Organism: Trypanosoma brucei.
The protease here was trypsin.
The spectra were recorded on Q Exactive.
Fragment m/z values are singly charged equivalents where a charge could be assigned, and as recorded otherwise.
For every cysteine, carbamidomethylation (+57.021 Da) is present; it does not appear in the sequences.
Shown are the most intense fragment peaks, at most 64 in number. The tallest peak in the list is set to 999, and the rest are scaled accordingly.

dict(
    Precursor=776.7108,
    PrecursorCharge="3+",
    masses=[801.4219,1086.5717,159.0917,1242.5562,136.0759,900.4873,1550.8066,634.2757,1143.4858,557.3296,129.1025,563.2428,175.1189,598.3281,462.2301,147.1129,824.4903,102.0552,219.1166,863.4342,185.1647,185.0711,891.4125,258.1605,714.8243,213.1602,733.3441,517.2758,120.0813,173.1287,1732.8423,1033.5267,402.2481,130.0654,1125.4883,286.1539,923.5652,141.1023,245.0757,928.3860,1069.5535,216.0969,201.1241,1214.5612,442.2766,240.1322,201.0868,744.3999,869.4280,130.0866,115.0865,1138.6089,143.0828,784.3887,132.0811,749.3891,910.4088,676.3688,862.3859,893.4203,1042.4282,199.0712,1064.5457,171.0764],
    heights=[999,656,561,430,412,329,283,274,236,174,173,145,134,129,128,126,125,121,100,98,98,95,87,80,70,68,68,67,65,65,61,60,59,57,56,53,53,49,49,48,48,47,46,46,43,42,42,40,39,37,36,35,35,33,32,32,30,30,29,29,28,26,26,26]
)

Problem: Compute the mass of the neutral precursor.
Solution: 2327.111 Da, from (m/z − 1.00728) × 3.

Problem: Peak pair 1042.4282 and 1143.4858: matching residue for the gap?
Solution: Spacing 101.0576 -> threonine (T), residue mass 101.0477.

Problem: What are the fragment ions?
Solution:
801.4219  y7
1086.5717  y9
159.0917  imm. W
1242.5562  b11
900.4873  y8
1143.4858  b10
563.2428  b10-H2O^2
175.1189  y1
102.0552  imm. E
714.8243  b12^2
517.2758  y4
173.1287  internal TV-CO
1033.5267  y18-H2O^2
402.2481  y3
1125.4883  b10-H2O
286.1539  y2-NH3
245.0757  b2
928.3860  b8
1069.5535  y9-NH3
216.0969  internal TN
201.1241  internal TV
1214.5612  a11
201.0868  internal EA
744.3999  y6
784.3887  y7-NH3
1042.4282  b9

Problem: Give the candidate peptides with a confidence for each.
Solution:
  DEEAREPTNTVWVGNLDVQR | firm

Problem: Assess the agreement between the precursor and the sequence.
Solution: The error is -1.6 ppm relative to the theoretical m/z of 776.7120.